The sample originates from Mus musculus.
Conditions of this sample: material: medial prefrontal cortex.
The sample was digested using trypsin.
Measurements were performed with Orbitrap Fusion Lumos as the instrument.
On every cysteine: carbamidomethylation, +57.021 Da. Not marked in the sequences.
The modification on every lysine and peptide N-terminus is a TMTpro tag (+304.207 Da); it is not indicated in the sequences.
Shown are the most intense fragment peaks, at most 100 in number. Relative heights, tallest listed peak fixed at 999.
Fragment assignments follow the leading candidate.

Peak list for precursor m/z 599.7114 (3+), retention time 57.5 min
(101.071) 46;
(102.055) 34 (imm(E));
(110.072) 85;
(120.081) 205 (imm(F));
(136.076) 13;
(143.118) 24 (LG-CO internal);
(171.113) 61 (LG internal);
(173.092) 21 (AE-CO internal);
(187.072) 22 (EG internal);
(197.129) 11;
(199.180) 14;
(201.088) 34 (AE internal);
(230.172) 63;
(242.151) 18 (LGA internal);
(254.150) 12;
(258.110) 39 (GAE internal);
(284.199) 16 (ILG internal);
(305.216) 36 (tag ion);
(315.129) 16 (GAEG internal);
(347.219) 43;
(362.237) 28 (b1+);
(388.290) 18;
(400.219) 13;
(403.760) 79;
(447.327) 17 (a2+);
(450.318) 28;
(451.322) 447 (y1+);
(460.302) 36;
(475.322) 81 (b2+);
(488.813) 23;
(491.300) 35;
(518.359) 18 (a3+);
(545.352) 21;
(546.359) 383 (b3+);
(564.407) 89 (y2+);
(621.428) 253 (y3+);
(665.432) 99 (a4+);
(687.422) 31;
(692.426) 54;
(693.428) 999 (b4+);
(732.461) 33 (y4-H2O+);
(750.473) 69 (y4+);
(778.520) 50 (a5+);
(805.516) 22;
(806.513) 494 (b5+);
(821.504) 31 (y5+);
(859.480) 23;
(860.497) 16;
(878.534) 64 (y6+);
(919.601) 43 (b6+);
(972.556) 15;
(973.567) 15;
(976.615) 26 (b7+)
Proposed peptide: GLAFILGAEGIK, 99%
Modified residues: only the fixed ones | Formula: C72[13C]14H143N15[15N]4O21 | Monoisotopic mass: 1796.1057 Da | Error: +3.7 ppm | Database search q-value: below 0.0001 | Order not shown by the fragments: none